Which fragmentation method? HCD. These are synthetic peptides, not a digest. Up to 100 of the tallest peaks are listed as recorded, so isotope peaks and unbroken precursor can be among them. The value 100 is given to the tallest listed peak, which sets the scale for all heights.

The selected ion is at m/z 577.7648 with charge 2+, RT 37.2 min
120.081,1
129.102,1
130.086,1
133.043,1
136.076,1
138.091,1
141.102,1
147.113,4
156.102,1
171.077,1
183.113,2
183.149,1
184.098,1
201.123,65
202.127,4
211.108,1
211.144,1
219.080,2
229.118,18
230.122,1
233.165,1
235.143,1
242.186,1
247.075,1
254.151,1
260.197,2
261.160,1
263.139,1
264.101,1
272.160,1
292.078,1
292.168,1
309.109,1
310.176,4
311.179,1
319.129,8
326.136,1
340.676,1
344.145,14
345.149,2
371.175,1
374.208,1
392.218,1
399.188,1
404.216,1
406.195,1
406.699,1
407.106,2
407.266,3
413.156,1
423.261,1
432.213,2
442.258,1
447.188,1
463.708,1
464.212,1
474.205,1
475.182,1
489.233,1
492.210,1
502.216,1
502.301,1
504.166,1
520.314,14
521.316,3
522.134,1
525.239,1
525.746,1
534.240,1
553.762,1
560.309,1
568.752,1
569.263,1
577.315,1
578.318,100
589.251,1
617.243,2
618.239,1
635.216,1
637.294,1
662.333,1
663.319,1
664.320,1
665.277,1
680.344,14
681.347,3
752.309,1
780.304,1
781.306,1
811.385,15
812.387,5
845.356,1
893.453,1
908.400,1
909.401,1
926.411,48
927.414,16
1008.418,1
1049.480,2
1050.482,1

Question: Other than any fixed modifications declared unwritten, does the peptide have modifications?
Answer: Yep: carbamidomethylation on C5.

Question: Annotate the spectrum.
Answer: 129.102 (y1-H2O), 130.086 (y1-NH3), 133.043 (immonium C(cam)), 136.076 (immonium Y), 147.113 (y1), 183.149 (internal-PL-CO), 201.123 (a2), 202.127 (a2 isotope), 211.108 (b2-H2O), 211.144 (internal-PL), 219.080 (internal-DM-CO), 229.118 (b2), 230.122 (b2 isotope), 247.075 (internal-DM), 292.078 (internal-MC(+57.02)), 292.168 (y2-H2O), 310.176 (y2), 311.179 (y2 isotope), 326.136 (b3-H2O), 340.676 (y5++), 344.145 (b3), 345.149 (b3 isotope), 371.175 (internal-C(+57.02)PL), 374.208 (internal-PLY), 406.195 (y6++), 406.699 (y6++ isotope), 407.106 (internal-DMC(+57.02)), 423.261 (y3), 447.188 (a4), 463.708 (y7++), 464.212 (y7++ isotope), 475.182 (b4), 502.216 (internal-MC(+57.02)PL), 502.301 (y4-H2O), 520.314 (y4), 521.316 (y4 isotope), 534.240 (internal-C(+57.02)PLY), 635.216 (b5), 663.319 (y5-NH3), 664.320 (y5-NH3 isotope), 680.344 (y5), 681.347 (y5 isotope), 811.385 (y6), 812.387 (y6 isotope), 845.356 (b7), 908.400 (y7-H2O), 909.401 (y7-H2O isotope), 926.411 (y7), 927.414 (y7 isotope), 1008.418 (b8)

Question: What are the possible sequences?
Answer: {"DLDMC(+57.02)PLYK": "high, 99%"}

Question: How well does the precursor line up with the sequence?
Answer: The mass error is +0.2 ppm, as the calculated m/z is 577.7647.